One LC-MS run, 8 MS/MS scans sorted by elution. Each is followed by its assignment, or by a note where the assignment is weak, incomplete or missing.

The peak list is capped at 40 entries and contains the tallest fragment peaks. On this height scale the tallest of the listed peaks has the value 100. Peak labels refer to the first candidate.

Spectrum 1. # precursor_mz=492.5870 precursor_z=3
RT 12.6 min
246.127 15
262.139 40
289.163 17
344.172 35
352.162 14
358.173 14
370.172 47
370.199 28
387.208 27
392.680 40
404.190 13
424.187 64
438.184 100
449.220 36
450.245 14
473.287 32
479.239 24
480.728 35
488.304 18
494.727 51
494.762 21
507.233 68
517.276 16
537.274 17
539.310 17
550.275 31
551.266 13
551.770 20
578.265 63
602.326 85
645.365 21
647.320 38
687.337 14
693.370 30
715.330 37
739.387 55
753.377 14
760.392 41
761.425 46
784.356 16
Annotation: y2 +DK 262.139; y4 +LL 488.304; y6 +C[+57.0215]I 761.425; b4 370.172; b5 +H 507.233; b6 +A 578.265; b7 +H 715.330; b7^2 358.173; b8^2 +C[+57.0215] 438.184; b9^2 +I 494.727; b10^2 +L 551.266; b4-H2O 352.162; a5 479.239; a6 550.275; a7 687.337; int C[+57.0215]IL 387.208
Matches:
- QT[-18.0106]SAHAHC[+57.0215]ILLDK, probability 50%
- QTS[-18.0106]AHAHC[+57.0215]ILLDK, probability 35%
Positional isomers that this scan does not fully resolve.
Precursor neutral mass: 1474.739 Da

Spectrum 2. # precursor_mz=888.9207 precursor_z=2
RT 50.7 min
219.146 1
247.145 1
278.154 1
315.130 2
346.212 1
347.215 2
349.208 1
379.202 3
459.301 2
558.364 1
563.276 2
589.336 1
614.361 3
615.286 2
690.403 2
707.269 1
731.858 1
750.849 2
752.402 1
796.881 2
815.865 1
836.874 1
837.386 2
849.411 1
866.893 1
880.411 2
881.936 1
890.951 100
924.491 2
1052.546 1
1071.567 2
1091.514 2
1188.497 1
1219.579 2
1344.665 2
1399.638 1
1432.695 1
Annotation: y2 +MK 278.154; y3 +T 379.202; y5 +PI 589.336; y6 +Y 752.402; y8 +YR 1071.567; y11^2 +FED 731.858; b3 +GQE 315.130; b9 1188.497; b13^2 815.865; precursor-NH3^2 880.411
Matches:
- GQEFEDYRYPITMK, probability 90%
Precursor neutral mass: 1775.827 Da
Stretches of unproven order: G1-E3, F4-D6, Y7-R8, P10-I11

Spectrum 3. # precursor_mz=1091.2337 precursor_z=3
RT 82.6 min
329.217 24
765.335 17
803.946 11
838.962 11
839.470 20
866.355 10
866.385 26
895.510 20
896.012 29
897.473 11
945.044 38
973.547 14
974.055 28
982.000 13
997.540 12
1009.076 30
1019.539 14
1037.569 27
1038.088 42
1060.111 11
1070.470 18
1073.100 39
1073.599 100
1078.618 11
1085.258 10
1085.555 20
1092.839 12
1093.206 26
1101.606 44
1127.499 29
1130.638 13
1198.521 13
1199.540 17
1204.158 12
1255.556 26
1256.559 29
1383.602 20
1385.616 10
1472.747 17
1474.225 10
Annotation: y6 765.335; y7 +T 866.385; y9 +GF 1070.470; y10 +G 1127.499; y11 +A 1198.521; y12 +G 1255.556; y14 +GA 1383.602; b17^2 945.044; b18^2 +G 973.547; b19^2 +A 1009.076; b20^2 +G 1037.569; b21^2 +A 1073.100; b22^2 +G 1101.606; precursor-NH3^3 1085.555; b18^2 iso1 974.055; b21^2 iso1 1073.599; y12 iso1 1256.559
Matches:
- KIPDDLEIEDKPVVAIIGAGAGGFTC[+57.0215]ADMLR, probability 90%
Precursor neutral mass: 3270.679 Da
Stretches of unproven order: K1-I17, G23-F24, C26-R31

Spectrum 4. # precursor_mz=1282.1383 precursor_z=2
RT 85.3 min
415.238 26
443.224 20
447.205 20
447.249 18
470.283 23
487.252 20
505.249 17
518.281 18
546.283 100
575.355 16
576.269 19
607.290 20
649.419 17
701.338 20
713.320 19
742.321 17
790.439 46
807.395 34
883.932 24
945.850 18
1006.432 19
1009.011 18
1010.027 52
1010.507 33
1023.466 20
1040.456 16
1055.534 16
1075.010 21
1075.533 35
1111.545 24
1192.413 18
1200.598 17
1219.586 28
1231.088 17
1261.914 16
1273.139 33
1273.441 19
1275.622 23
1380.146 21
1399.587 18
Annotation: -
Matches: no peptide assigned
Precursor neutral mass: 2562.262 Da

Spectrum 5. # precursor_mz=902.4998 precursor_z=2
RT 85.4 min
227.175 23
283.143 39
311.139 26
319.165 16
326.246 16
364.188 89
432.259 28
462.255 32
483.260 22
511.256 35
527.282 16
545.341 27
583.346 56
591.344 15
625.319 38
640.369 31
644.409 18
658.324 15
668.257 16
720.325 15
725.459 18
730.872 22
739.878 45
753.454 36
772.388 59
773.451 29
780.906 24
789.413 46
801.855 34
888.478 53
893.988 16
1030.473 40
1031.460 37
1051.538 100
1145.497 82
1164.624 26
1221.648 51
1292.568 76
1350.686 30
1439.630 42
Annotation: y4 432.259; y5 +L 545.341; y6 +V 644.409; y7 +Q[+0.9840] 773.451; y8 +D 888.478; y9 +Y 1051.538; y10 +I 1164.624; y11 +G 1221.648; y12 +E 1350.686; y13^2 +Q 739.878; y14^2 +V 789.413; b2 +LI 227.175; b3 +V 326.246; b5 +QE 583.346; b6 +G 640.369; b7 +I 753.454; y13-H2O^2 730.872; y14-NH3^2 780.906; a7 725.459; precursor-NH3^2 893.988
Matches:
- LIVQEGIYDQ[+0.9840]VLSGLR, probability 99%
Precursor neutral mass: 1802.985 Da
Stretches of unproven order: S13-R16

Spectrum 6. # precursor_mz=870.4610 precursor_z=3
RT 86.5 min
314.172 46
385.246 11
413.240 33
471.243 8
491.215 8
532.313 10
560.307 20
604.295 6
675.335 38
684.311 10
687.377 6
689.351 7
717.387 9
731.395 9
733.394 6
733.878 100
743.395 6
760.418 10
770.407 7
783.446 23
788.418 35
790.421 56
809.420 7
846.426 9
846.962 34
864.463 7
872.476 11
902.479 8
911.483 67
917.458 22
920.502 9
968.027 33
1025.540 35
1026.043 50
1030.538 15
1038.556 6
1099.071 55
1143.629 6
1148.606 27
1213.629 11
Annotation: -
Matches: unknown
Precursor neutral mass: 2608.361 Da

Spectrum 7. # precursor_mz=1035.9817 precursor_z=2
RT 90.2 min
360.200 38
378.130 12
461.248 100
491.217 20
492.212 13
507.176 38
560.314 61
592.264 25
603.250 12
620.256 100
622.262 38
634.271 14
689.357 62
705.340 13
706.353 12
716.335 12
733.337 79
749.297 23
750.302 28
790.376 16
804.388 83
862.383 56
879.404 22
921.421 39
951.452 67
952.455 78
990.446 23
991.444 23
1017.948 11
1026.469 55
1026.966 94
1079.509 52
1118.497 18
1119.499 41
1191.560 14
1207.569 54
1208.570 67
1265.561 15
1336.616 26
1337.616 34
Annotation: y8 952.455; y10 +QQ 1208.570; y11 +E 1337.616; y13^2 +EL 790.376; y15^2 +FD 921.421; b4 491.217; b5 +E 620.256; b6 +L 733.337; b7 +E 862.383; b8 +Q 990.446; b9 +Q 1118.497; b10 +F 1265.561; y10-NH3 1191.560; a6 705.340; precursor-H2O^2 1026.469; precursor-NH3^2 1026.966; int DFD 378.130; b8 iso1 991.444; b9 iso1 1119.499
Matches:
- IDFDELEQQFDEITTAR as its M+1 isotope, probability 15%
- IDFDELEQQFDEITTAR[+0.9840], probability 10%
Precursor neutral mass: 2069.949 Da (M+1 peak)

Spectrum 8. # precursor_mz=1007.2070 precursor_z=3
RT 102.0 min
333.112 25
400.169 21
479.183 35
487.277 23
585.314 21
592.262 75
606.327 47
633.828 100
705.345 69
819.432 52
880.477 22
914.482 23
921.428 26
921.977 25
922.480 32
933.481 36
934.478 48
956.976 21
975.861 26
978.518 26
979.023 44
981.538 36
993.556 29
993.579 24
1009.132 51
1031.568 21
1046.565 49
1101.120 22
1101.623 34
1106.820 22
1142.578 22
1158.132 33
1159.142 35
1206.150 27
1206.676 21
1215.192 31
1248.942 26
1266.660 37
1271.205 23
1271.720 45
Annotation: y5 606.327; y7 +NV 819.432; y8 +N 933.481; y9 +L 1046.565; y15^2 880.477; y17^2 +LL 993.556; b6 705.345; b8 +DT 921.428; b16-H2O^2 921.977; b16-NH3^2 922.480; b17-H2O^2 978.518; b17-NH3^2 979.023
Matches:
- TEDFLVDTLLLRD[+14.0157]DLSILNNVFTNPK, probability 15%
- TEDFLVDTLLLRDD[+14.0157]LSILNNVFTNPK, probability 15%
- TEDFLVDTLLLR[+14.0157]DDLSILNNVFTNPK, probability 10%
Positional isomers that this scan does not fully resolve.
Precursor neutral mass: 3018.599 Da

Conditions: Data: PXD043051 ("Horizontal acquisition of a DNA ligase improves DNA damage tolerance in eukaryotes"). The sample is from Adineta vaga. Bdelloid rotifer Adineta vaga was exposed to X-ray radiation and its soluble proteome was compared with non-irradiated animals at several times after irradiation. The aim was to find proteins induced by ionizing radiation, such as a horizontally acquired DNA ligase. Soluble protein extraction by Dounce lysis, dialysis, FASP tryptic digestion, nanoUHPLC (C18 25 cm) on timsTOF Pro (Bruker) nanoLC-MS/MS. Experimental condition: material: whole animal soluble protein extract. The peptides come from proteins digested with trypsin. MS instrument: timsTOF Pro.